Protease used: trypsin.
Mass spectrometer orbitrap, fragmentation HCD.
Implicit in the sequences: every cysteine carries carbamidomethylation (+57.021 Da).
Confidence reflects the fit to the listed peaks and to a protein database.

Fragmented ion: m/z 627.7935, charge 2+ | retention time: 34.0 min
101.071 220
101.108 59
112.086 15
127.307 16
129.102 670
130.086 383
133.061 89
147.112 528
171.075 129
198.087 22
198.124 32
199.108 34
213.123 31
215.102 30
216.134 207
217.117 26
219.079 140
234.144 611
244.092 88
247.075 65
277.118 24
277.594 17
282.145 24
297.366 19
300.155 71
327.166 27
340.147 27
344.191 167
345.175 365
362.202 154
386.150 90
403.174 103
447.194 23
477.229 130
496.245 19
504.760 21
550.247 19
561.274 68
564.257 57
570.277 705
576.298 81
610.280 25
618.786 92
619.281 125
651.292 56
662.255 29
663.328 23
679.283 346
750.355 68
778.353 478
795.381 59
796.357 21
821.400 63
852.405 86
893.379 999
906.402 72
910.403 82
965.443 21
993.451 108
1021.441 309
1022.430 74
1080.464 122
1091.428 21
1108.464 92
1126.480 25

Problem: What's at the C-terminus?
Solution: K (lysine).

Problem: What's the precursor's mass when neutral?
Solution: 1253.572 Da, from (m/z − 1.00728) × 2.

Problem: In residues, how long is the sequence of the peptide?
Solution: 10 amino acid residues.

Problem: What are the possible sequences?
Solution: DMRFEVDQSK
Confidence: confident, 99%
Not ruled out: none

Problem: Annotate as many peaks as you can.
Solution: 101.07 (imm. Q), 101.11 (imm. K), 112.09 (imm. R-NH3), 129.10 (y1-H2O), 130.09 (y1-NH3), 147.11 (y1), 215.10 (internal VD), 216.13 (y2-H2O), 217.12 (y2-NH3), 219.08 (a2), 234.14 (y2), 244.09 (internal DQ), 247.08 (b2), 277.12 (internal FE), 340.15 (b5^2), 344.19 (y3-H2O), 345.18 (y3-NH3), 362.20 (y3), 386.15 (b3-NH3), 403.17 (b3), 447.19 (b7^2), 477.23 (y4), 496.25 (y8-NH3^2), 504.76 (y8^2), 550.25 (b4), 561.27 (y9-H2O^2), 564.26 (internal MRFE), 570.28 (y9^2), 576.30 (y5), 618.79 (parent-H2O^2), 619.28 (parent-NH3^2), 651.29 (a5), 662.26 (b5-NH3), 679.28 (b5), 750.36 (a6), 778.35 (b6), 852.41 (y7), 893.38 (b7), 1021.44 (b8), 1108.46 (b9)

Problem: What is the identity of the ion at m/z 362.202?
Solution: The peak at m/z 362.202 belongs to y3, i.e. the last 3 residues (QSK), charge 1+.